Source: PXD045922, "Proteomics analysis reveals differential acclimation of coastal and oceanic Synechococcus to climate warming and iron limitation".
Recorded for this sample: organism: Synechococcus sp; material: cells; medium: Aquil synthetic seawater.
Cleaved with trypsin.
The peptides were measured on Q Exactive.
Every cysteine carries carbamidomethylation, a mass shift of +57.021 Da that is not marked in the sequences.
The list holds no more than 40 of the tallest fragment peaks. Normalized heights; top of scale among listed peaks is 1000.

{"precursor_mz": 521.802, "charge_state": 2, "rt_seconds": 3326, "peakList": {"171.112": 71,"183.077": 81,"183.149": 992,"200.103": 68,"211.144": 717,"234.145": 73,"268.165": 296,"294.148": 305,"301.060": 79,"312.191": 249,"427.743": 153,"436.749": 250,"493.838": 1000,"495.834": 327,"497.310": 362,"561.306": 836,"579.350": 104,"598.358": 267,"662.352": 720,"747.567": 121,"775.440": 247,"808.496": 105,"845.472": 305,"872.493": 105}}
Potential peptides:
1. AVPLTPAVM[Oxidation]K (prob. 99%)
Mods: oxidation on M9
Elemental formula: C47H83N11O13S
Bonds covered: 6 of 9
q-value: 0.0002
Neutral mass: 1041.589 Da
Fragment annotation: y5 561.306 | y6 662.352 | y5-CH4SO 497.310 | y2 294.148 | b3 268.165 | y6-CH4SO 598.358 | y8++ 436.749 | PLT internal 312.191 | y7 775.440 | y8-H2O++ 427.743 | y8 872.493 | y8-CH4SO 808.496 | b6 579.350 | b2 171.112